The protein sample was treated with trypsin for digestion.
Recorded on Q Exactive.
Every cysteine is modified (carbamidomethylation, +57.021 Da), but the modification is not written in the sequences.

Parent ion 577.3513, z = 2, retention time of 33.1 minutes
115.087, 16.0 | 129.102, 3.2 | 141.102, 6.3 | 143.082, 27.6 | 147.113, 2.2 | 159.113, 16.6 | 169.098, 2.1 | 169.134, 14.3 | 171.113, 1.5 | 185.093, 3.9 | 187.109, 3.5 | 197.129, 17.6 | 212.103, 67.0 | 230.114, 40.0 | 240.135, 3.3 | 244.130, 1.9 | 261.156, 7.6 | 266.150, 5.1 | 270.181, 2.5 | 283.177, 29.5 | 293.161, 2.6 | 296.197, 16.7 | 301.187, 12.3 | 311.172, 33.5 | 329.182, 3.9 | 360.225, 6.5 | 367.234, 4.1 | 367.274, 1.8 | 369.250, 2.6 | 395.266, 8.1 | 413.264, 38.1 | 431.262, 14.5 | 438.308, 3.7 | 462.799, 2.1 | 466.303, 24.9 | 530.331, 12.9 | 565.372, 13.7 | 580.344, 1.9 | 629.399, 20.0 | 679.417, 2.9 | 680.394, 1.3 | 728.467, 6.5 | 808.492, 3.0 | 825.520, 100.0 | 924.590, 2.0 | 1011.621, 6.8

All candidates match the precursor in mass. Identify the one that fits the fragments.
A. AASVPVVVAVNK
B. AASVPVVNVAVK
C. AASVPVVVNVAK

A, i.e. AASVPVVVAVNK. How many b and y ions does each candidate match? 15 for A, 12 for B and 13 for C.

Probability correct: 0.99
Fragment matches: 825.520 is y(8), 212.103 is b(3)-H2O, 230.114 is b(3), 413.264 is y(8)^2, 311.172 is b(4)-H2O, 143.082 is b(2), 466.303 is internal PVVVA, 629.399 is y(6), 197.129 is internal VP, 296.197 is internal VPV, 159.113 is internal SV-CO, 115.087 is a(2), 431.262 is y(4), 169.134 is internal VP-CO, 565.372 is internal PVVVAV, 530.331 is y(5), 301.187 is a(4), 395.266 is internal VPVV, 261.156 is y(2), 1011.621 is y(10), 360.225 is y(3), 728.467 is y(7), 329.182 is b(4), 187.109 is internal SV, 129.102 is y(1)-H2O, 808.492 is y(8)-NH3, 369.250 is internal VVVA, 270.181 is internal VVA, 147.113 is y(1), 462.799 is y(9)^2, 169.098 is internal SV-H2O, 924.590 is y(9), 244.130 is y(2)-NH3, 171.113 is internal VA